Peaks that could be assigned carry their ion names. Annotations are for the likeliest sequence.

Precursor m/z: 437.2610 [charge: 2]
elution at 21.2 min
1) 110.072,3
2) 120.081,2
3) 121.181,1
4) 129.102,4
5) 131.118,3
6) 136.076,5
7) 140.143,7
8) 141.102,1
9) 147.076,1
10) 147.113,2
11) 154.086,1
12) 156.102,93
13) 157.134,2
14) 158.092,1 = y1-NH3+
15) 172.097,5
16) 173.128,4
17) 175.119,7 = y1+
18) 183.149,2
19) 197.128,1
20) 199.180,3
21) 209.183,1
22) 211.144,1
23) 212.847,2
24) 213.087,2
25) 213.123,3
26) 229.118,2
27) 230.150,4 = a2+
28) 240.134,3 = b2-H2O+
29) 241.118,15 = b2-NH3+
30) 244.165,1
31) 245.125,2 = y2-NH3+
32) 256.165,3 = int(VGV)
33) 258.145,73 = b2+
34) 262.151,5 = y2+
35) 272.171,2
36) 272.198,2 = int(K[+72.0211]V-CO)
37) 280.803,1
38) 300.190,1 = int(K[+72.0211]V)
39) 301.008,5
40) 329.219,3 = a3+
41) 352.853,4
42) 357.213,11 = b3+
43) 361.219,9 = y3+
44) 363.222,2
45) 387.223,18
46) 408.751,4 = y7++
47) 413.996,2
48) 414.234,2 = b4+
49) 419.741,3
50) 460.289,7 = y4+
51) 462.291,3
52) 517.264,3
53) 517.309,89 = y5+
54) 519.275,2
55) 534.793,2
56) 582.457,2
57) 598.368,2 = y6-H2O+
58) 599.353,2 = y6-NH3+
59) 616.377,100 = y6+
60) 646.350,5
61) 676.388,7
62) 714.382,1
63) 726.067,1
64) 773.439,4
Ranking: {"GK[+72.0211]VGVVSR": 0.90}
Modifications: lactylation on K2
Formula: C37H68N12O12
Precursor error: -0.6 ppm
Bond coverage: 7 of 7
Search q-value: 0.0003
Source protein: Succinate--CoA ligase [ADP/GDP-forming] subunit alpha, mitochondrial (LOC113205291, A0A6J1SBL9)
Measured neutral mass: 872.507 Da
Order not shown by the fragments: none

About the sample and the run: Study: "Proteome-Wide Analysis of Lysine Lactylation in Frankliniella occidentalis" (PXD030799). Source species: Frankliniella sp. BIOUG14947-G11. Conditions of this sample: material: whole insect; extract: anti-lactyllysine immunoaffinity enrichment. The peptides result from digestion with trypsin. The peptide ions were fragmented by HCD; the mass spectrometer was Q Exactive HF.